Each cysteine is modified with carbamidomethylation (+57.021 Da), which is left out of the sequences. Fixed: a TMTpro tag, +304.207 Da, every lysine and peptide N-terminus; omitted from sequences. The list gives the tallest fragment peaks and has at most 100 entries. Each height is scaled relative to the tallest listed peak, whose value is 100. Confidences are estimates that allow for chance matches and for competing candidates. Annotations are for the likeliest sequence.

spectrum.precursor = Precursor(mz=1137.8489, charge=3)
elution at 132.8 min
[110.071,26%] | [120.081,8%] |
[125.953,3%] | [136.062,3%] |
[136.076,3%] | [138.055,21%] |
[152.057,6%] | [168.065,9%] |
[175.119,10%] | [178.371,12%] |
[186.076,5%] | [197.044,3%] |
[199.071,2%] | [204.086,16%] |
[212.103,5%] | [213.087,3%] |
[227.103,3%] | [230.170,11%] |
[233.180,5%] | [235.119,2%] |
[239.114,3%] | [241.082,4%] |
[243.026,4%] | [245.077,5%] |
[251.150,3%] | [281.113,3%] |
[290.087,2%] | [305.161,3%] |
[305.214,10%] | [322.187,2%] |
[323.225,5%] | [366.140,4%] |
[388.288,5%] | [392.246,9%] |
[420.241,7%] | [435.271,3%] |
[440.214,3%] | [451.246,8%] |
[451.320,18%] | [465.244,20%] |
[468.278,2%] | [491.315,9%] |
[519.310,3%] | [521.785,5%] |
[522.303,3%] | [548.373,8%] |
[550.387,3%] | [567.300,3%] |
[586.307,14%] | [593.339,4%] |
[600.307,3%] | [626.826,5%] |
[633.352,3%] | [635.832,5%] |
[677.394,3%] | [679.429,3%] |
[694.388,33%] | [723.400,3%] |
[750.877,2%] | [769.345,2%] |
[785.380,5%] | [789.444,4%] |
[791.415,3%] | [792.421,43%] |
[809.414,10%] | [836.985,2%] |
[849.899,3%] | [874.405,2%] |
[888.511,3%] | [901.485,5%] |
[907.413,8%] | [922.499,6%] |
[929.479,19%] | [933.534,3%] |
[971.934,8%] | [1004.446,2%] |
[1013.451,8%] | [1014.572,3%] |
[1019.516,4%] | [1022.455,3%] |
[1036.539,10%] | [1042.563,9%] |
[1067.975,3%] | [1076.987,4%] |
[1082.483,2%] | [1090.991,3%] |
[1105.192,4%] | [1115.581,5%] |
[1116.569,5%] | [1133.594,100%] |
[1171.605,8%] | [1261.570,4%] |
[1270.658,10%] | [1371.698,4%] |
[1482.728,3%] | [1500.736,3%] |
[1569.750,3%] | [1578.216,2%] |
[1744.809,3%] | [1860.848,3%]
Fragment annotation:
1133.594 → y(10)
792.421 → b(4)
694.388 → y(6)
110.071 → imm(H)
465.244 → b(5)(2+)
929.479 → b(5)
586.307 → b(7)(2+)
809.414 → y(7)
175.119 → y(1)
1036.539 → y(9)
305.214 → intact tag
1042.563 → b(6)
491.315 → b(2)
392.246 → b(1)
971.934 → b(14)-98(2+)
120.081 → imm(F)
907.413 → b(13)-98(2+)
1171.605 → b(7)
922.499 → y(8)
1116.569 → y(10)-17
521.785 → b(6)(2+)
785.380 → b(11)-98(2+)
245.077 → DE internal
1115.581 → y(10)-18
901.485 → a(5)
212.103 → PN internal
1371.698 → y(12)
1105.192 → p-98(3+)
1019.516 → y(9)-17
1261.570 → y(22)-98(2+)
593.339 → y(5)
677.394 → b(3)
1022.455 → b(15)-98(2+)
522.303 → y(4)
1500.736 → y(13)
1014.572 → a(6)
435.271 → y(3)
1090.991 → b(16)-98(2+)
239.114 → TH internal
1569.750 → b(11)-98
305.161 → y(2)-17
567.300 → y(10)(2+)
849.899 → b(12)-98(2+)
1482.728 → y(13)-18
1744.809 → y(15)
440.214 → PNID internal
251.150 → HI internal
750.877 → y(13)(2+)
322.187 → y(2)
235.119 → HP internal
Candidate: SVWDHIEVS(ph)DDEDETHPNIDTASLFR - 0.99
Molecular formula: C138[13C]7H217N36[15N]2O55P
Calculated mass: 3410.5265 Da
Intensity explained: 65%
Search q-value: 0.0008
Peptide ends: one end was not made by the enzyme
Order not fixed by the main ion series: V8-D11, E12-D13, T15-H16

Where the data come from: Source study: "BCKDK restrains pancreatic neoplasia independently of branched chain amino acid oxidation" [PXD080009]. Sample source (organism): Mus musculus. Pancreas ground under liquid nitrogen, lysed with SDC, S-trap tryptic digestion, TMTpro 16-plex labelling, Fe-NTA phosphopeptide enrichment, nanoLC Orbitrap Fusion Lumos with FAIMS, DDA hrMS2. Sample conditions: material: pancreas tissue; extract: phosphopeptide enrichment (Fe-NTA). Proteins were digested with trypsin. Instrument: Orbitrap Fusion Lumos; fragmentation: HCD.